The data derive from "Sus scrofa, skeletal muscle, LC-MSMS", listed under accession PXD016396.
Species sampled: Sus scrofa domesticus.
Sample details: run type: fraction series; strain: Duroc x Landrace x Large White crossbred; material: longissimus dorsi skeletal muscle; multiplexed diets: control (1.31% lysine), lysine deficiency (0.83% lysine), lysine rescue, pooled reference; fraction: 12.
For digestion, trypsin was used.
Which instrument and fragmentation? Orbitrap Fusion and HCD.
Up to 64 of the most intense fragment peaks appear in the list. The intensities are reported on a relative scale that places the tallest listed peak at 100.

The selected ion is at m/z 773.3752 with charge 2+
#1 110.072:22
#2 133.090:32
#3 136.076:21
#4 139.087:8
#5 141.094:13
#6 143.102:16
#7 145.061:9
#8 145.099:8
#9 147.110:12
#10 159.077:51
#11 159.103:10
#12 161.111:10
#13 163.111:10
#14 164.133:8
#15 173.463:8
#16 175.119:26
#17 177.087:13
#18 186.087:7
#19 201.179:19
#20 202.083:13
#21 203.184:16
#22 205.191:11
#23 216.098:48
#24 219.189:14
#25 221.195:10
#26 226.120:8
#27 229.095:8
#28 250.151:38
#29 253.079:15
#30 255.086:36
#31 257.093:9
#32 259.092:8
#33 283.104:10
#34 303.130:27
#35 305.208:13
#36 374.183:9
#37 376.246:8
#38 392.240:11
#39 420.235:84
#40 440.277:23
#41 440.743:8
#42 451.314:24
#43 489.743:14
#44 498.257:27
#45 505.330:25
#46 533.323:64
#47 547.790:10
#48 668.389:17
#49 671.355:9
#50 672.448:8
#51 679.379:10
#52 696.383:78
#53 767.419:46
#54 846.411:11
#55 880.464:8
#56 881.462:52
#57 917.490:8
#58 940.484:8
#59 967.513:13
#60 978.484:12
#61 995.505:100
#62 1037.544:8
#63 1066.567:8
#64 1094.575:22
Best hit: [+304.2054]-DLYANNVMSGGT
Probability correct: 99%
Modified residues: an iTRAQ 8-plex tag on the N-terminus
Precursor error: -5.8 ppm
Explained intensity: 54%
Cleavages seen: 8 of 11
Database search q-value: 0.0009
Measured neutral mass: 1544.736 Da
Order taken from the database: M8-G10, G11-T12
Fragment matches:
- 136.08: imm. Y
- 145.06: int. SG
- 159.08: y2-H2O+
- 177.09: y2+
- 186.09: int. AN
- 202.08: int. SGG
- 216.10: y3-H2O+
- 303.13: y4-H2O+
- 392.24: a1+
- 420.24: b1+
- 505.33: a2+
- 533.32: b2+
- 668.39: a3+
- 696.38: b3+
- 767.42: b4+
- 881.46: b5+
- 967.51: a6+
- 978.48: b6-NH3+
- 995.51: b6+
- 1094.58: b7+